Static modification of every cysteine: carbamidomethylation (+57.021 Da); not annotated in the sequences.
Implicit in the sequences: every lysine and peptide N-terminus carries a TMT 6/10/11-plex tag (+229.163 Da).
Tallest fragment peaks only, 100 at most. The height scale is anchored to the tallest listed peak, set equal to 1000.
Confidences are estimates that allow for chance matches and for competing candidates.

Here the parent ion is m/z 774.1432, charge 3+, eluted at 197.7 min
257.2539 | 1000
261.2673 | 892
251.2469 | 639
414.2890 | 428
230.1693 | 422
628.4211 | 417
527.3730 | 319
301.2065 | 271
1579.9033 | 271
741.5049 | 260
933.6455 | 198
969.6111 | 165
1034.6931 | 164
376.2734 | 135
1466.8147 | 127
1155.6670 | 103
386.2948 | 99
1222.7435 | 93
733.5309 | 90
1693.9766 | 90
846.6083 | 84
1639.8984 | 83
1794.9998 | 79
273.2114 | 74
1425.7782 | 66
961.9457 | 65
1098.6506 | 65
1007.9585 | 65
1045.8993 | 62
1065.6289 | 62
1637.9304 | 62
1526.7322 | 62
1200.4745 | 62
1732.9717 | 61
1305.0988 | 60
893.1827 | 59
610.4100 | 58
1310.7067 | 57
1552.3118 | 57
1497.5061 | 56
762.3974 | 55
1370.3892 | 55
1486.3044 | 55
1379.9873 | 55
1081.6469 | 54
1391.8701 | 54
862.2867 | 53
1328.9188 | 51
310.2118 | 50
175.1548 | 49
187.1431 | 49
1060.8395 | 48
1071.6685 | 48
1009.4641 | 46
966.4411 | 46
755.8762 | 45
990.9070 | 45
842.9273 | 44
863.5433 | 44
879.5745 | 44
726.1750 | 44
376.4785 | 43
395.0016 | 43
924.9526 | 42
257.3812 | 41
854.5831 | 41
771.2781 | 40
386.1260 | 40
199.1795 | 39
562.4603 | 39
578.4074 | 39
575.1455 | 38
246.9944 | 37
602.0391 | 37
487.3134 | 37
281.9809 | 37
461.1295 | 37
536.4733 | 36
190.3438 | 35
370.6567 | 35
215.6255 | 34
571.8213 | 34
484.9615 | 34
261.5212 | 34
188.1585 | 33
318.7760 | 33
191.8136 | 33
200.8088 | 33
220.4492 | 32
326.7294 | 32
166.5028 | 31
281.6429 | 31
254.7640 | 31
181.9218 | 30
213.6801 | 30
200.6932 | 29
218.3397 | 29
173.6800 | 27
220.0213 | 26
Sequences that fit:
  ALITIIDEGMTSIKK (prob. 0.99)
Modifications: only the fixed ones
Error: +0.9 ppm
Backbone bonds with an ion: 14 of 14
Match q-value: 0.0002
From protein: Talin (MGAL_10B081162, A0A8B6F0P5)
Location: 509-523
Neutral mass: 2319.408 Da
Order taken from the database: none
Assignments:
mz,ion
376.2734,y1
733.5309,y2
846.6083,y3
933.6455,y4
1034.6931,y5
1222.7435,y7
1466.8147,y9
1579.9033,y10
301.2065,b1
414.2890,b2
527.3730,b3
628.4211,b4
741.5049,b5
854.5831,b6
969.6111,b7
1098.6506,b8
1155.6670,b9
610.4100,b4-H2O
273.2114,a1
386.2948,a2
230.1693,intact tag

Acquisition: The sample is from Mytilus galloprovincialis. The protein sample was treated with trypsin for digestion. Note that the instrument was LTQ Orbitrap Elite.